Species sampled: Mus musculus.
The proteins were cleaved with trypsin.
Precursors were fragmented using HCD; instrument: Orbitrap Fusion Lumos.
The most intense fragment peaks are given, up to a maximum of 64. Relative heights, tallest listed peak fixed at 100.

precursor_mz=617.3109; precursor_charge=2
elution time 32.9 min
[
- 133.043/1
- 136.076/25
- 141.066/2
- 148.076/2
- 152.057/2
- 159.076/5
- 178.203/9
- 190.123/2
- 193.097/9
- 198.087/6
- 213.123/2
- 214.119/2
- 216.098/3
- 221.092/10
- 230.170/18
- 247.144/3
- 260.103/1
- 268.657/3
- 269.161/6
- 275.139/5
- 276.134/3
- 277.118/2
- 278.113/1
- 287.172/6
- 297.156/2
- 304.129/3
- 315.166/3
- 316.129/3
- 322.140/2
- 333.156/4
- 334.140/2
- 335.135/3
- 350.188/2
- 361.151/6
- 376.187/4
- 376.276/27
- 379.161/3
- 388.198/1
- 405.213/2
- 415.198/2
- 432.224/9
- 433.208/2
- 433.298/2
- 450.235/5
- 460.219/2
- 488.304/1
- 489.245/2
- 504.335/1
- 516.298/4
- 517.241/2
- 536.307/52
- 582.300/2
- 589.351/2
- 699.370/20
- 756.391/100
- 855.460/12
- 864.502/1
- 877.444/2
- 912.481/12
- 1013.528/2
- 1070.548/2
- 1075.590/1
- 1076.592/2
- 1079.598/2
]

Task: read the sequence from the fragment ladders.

The neutral mass of the precursor (m/z 617.3109, 2+) is 1232.607 Da.

Reading the y ions from the C-terminus, with water plus a proton (19.018) as the start:
y1 376.276: +357.258 = K(+229.16)
y2 536.307: +160.031 = C(+57.02)
y3 699.370: +163.063 = Y
y4 756.391: +57.021 = G
y5 855.460: +99.069 = V
y6 912.481: +57.021 = G
y7 1013.528: +101.047 = T
y8 1070.548: +57.020 = G
Taking the last y ion from MH+ leaves 163.07 = Y

Series: b; read from: N-terminus; start: a proton (1.007):
b2 221.092: +220.085 = a gap that could be G + Y
b3 322.140: +101.048 = T
b4 379.161: +57.021 = G

The matched peptide is YGTGVGYC[+57.0215]K[+229.1629], calculated mass 1232.606 Da.

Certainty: 99%
Peaks accounted for: y1 +K[+229.1629] at 376.276, y2 +C[+57.0215] at 536.307, y3 +Y at 699.370, y4 +G at 756.391, y5 +V at 855.460, y6 +G at 912.481, y7 +T at 1013.528, y8 +G at 1070.548, b2 +YG at 221.092, b3 +T at 322.140, b4 +G at 379.161, b3-H2O at 304.129, b4-H2O at 361.151, b5-H2O at 460.219, b6-H2O at 517.241, a2 at 193.097, internal GT-H2O at 141.066, internal GT at 159.076, internal GTG-H2O at 198.087, internal GVG at 214.119, internal GTG at 216.098, internal GTGV at 315.166, immonium C(cam) at 133.043, immonium Y at 136.076, whole tag at 230.170